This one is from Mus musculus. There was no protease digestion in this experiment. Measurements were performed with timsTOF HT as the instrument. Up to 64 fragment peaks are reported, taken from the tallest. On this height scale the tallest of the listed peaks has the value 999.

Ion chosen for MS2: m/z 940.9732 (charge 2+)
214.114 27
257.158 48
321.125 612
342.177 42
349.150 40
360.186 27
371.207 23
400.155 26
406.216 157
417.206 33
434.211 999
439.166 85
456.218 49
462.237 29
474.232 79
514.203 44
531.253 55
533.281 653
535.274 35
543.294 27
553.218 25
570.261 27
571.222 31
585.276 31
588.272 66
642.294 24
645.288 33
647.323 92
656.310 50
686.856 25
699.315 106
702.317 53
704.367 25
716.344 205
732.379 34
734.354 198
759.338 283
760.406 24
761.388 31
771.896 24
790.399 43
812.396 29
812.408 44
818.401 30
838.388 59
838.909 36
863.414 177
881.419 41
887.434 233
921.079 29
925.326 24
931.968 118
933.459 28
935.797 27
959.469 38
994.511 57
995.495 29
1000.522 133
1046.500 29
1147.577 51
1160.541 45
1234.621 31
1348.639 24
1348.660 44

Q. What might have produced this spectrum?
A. [+42.0106]-MFLVNSFLKGGGGGGGGGGLG [confident]

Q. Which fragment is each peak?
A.
m/z 321.13: b2
m/z 349.15: int NSF
m/z 360.19: y5
m/z 406.22: a3
m/z 417.21: y6
m/z 434.21: b3
m/z 462.24: int NSFL
m/z 474.23: y7
m/z 531.25: y8
m/z 533.28: b4
m/z 588.27: y9
m/z 645.29: y10
m/z 647.32: b5
m/z 702.32: y11
m/z 704.37: b14++
m/z 716.34: b6-H2O
m/z 734.35: b6
m/z 759.34: y12
m/z 761.39: b16++
m/z 771.90: y19-H2O++
m/z 818.40: b18++
m/z 838.39: b19-NH3++
m/z 863.41: b7-H2O
m/z 881.42: b7
m/z 887.43: y13
m/z 931.97: precursor-H2O++
m/z 994.51: b8
m/z 1000.52: y14
m/z 1147.58: y15
m/z 1234.62: y16
m/z 1348.66: y17

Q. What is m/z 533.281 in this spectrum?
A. That's b4 at m/z 533.281, in other words the first 4 residues (MFLV), charge 1+.

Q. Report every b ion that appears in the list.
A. b2, b3, b4, b5, b6, b7, b8, b14, b16 and b18.

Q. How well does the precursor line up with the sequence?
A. The error is +3.6 ppm, given a calculated m/z of 940.9698.